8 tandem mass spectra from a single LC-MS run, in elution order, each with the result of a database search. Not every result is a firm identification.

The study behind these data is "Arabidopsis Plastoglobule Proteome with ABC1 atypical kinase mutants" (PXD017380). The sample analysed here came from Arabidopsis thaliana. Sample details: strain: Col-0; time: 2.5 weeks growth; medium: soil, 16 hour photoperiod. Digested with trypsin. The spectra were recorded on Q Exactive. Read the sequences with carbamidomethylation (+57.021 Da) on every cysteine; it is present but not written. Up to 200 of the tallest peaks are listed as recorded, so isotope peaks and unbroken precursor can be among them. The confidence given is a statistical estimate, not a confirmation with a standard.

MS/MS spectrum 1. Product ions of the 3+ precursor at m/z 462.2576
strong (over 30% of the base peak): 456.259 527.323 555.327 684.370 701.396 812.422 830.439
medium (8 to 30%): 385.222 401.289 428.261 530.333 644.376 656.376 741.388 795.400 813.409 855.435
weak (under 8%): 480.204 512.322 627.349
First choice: RDLAVEGNEIIR
Posterior probability: 99%
Backbone bonds with an ion: 7 of 11 | Protein's organism: Arabidopsis thaliana
What each peak is: [(385.222, "b3"), (401.289, "y3"), (428.261, "a4"), (456.259, "b4"), (512.322, "y4-H2O"), (530.333, "y4"), (555.327, "b5"), (627.349, "y5-NH3"), (644.376, "y5"), (656.376, "a6"), (684.370, "b6"), (701.396, "y6"), (741.388, "b7"), (812.422, "y7-H2O"), (813.409, "y7-NH3"), (830.439, "y7"), (855.435, "b8")]

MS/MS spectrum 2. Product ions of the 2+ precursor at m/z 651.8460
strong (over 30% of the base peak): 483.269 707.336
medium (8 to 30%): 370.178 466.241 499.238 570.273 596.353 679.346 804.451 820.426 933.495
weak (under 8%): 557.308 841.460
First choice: (fo)-DLLEAHIPPGGR
Posterior probability: 40%
What each peak is: [(466.241, "y5-NH3"), (483.269, "y5"), (499.238, "b4"), (570.273, "b5"), (596.353, "y6"), (679.346, "a6"), (707.336, "b6"), (804.451, "y8"), (820.426, "b7"), (933.495, "y9")]

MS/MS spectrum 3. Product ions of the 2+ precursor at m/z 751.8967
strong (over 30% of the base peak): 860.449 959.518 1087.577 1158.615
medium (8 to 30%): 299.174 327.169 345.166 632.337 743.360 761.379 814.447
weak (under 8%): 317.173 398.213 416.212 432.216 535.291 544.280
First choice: ASSVAQVVT(fo)SLQER
Posterior probability: 80%
Alternative assignments: ASSVAQVVTS(fo)LQER, probability 10%
Protein's organism: Arabidopsis thaliana
What each peak is (first sequence): [(299.174, "int. VAQ"), (327.169, "b4-H2O"), (416.212, "b5"), (535.291, "y9-H2O++"), (632.337, "y5"), (761.379, "y6"), (860.449, "y7"), (959.518, "y8"), (1087.577, "y9"), (1158.615, "y10")]

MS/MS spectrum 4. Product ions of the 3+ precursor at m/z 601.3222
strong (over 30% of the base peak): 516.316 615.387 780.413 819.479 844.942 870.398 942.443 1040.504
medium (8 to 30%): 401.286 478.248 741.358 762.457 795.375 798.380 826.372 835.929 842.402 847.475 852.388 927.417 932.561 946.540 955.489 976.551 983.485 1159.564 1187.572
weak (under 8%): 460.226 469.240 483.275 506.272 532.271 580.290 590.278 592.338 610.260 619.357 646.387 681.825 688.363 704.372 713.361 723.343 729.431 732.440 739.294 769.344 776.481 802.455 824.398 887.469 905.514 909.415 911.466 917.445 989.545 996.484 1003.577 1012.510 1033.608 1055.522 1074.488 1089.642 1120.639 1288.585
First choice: LEGD(-h2o)RESTLGFVDLLR
Posterior probability: 75%
Alternative assignments: LEGDRE(-h2o)STLGFVDLLR, probability 5%
Protein's organism: Arabidopsis thaliana
What each peak is (first sequence): [(401.286, "y3"), (516.316, "y4"), (615.387, "y5"), (741.358, "a7"), (762.457, "y6"), (769.344, "b7"), (780.413, "y14++"), (802.455, "y7-NH3"), (819.479, "y7"), (835.929, "y15-H2O++"), (842.402, "a8"), (844.942, "y15++"), (852.388, "b8-H2O"), (870.398, "b8"), (932.561, "y8"), (955.489, "a9"), (983.485, "b9"), (1012.510, "a10"), (1033.608, "y9"), (1040.504, "b10"), (1120.639, "y10"), (1187.572, "b11")]

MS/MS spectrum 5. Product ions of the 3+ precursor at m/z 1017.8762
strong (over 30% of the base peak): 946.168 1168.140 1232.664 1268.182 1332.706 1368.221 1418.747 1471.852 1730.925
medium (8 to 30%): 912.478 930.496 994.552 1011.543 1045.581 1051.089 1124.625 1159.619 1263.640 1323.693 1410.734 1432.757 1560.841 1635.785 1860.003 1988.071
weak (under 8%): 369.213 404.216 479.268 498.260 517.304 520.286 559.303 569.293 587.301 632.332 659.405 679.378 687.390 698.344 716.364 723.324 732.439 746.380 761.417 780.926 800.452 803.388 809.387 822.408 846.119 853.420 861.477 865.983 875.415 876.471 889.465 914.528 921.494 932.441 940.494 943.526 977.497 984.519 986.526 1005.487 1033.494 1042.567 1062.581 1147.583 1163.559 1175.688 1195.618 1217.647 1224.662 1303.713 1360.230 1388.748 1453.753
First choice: TLTAEAESFLKEGIQEQLERFLLQEK isolated at M+1
Posterior probability: 99%
Backbone bonds with an ion: 18 of 25 | Protein's organism: Arabidopsis thaliana
What each peak is: [(369.213, "b4-H2O"), (404.216, "y3"), (498.260, "b5-H2O"), (517.304, "y4"), (569.293, "b6-H2O"), (587.301, "b6"), (698.344, "b7-H2O"), (780.926, "y12++"), (803.388, "b8"), (865.983, "y14++"), (912.478, "y23+++"), (921.494, "y15-H2O++"), (930.496, "y15++"), (932.441, "b9-H2O"), (946.168, "y24+++"), (994.552, "y16++"), (1011.543, "precursor-H2O+++"), (1042.567, "y17-NH3++"), (1045.581, "y8-NH3"), (1051.089, "y17++"), (1062.581, "y8"), (1124.625, "y18++"), (1159.619, "y19-NH3++"), (1168.140, "y19++"), (1175.688, "y9"), (1232.664, "y20++"), (1268.182, "y21++"), (1303.713, "y10"), (1323.693, "y22-H2O++"), (1332.706, "y22++"), (1368.221, "y23++"), (1418.747, "y24++"), (1432.757, "y11"), (1560.841, "y12"), (1730.925, "y14"), (1860.003, "y15"), (1988.071, "y16")]

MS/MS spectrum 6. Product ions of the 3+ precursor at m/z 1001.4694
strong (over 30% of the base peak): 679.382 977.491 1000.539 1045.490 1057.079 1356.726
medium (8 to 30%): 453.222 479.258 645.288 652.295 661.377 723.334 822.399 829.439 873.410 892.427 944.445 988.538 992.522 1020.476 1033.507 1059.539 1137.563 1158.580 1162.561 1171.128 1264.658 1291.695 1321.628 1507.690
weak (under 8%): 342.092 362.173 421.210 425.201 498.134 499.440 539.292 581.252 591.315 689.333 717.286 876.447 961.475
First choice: M(ox)TLLGTEEFVLEDGEYLTAIDGYYDK isolated at M+1
Posterior probability: 90%
Backbone bonds with an ion: 10 of 25
What each peak is: [(362.173, "b3"), (425.201, "y3"), (645.288, "y5"), (873.410, "y7"), (944.445, "y8"), (1020.476, "b9-H2O"), (1045.490, "y9"), (1137.563, "b10"), (1158.580, "y10"), (1321.628, "y11"), (1507.690, "y13")]

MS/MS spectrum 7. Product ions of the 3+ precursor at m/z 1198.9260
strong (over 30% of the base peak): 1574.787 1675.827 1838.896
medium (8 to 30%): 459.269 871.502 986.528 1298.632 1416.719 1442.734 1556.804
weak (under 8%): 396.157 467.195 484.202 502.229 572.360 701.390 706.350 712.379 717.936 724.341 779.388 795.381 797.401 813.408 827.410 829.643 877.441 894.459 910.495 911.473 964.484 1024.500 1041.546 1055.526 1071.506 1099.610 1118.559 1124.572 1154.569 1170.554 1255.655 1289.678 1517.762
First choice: QSQSAPLTVEEQIMTIYTGTN(-nh3)GYLDGLEIGQVR
Posterior probability: 40%
What each peak is: [(459.269, "y4"), (502.229, "b5"), (572.360, "y5"), (701.390, "y6"), (779.388, "y15-NH3++"), (813.408, "b8"), (871.502, "y8"), (894.459, "b9-H2O"), (986.528, "y9"), (1024.500, "b10-NH3"), (1099.610, "y10"), (1170.554, "b11"), (1298.632, "b12"), (1416.719, "y13"), (1517.762, "y14"), (1556.804, "y15-H2O"), (1574.787, "y15"), (1675.827, "y16"), (1838.896, "y17")]

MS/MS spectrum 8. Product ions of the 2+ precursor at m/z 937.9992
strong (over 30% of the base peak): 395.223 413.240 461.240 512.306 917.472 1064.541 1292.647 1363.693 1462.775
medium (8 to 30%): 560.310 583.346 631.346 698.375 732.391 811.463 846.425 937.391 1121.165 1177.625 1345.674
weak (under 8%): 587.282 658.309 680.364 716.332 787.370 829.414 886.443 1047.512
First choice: (fo)-IASLVADIFANTAVAENK
Posterior probability: 85%
Alternative assignments: IAS(fo)LVADIFANTAVAENK, probability 5%
Backbone bonds with an ion: 11 of 17
What each peak is (first sequence): [(395.223, "b4-H2O"), (413.240, "b4"), (461.240, "y4"), (512.306, "b5"), (560.310, "y5"), (583.346, "b6"), (631.346, "y6"), (680.364, "b7-H2O"), (698.375, "b7"), (732.391, "y7"), (811.463, "b8"), (829.414, "y8-NH3"), (846.425, "y8"), (917.472, "y9"), (1047.512, "y10-NH3"), (1064.541, "y10"), (1177.625, "y11"), (1292.647, "y12"), (1345.674, "y13-H2O"), (1363.693, "y13"), (1462.775, "y14")]